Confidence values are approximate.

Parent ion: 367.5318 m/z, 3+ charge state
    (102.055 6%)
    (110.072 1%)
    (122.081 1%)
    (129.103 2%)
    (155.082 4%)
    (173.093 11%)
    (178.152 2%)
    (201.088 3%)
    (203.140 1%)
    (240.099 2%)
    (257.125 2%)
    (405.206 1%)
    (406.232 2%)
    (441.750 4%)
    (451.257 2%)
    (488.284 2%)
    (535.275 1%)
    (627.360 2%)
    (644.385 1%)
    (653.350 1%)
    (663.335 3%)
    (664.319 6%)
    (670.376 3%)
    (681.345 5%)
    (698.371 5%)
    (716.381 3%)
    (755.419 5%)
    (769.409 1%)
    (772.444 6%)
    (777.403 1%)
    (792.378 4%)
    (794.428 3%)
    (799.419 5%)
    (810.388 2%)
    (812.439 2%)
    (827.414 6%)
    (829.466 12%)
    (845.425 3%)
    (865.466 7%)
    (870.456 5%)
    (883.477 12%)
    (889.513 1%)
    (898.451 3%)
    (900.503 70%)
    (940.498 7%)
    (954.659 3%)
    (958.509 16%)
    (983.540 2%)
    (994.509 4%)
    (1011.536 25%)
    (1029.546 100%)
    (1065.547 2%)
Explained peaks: 203.140 y2 +LA; 488.284 y4 +RE; 644.385 y5 +R; 772.444 y6 +Q; 900.503 y7 +Q; 1029.546 y8 +E; 201.088 b2 +AE; 769.409 b6; 898.451 b7 +E; 1011.536 b8 +L; 627.360 y5-NH3; 755.419 y6-NH3; 883.477 y7-NH3; 441.750 y7-H2O^2; 994.509 b8-NH3; 173.093 a2; 870.456 a7; 983.540 a8; 257.125 int(QQ); 102.055 E immonium
ID: AEQQRRELA
Estimated confidence: 99%
Also possible: none
Modified residues: none; Elemental formula: C44H77N17O16; Matched intensity: 69%; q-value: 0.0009; From protein: E3 ubiquitin-protein ligase HUWE1 (HUWE1, Q7Z6Z7); Location: 3039-3047; Species: Homo sapiens; Measured neutral mass: 1099.574 Da

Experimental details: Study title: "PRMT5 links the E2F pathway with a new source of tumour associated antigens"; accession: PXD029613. The origin of the sample is Homo sapiens. Enzyme field: none; sample not digested. Run on Orbitrap Fusion Lumos.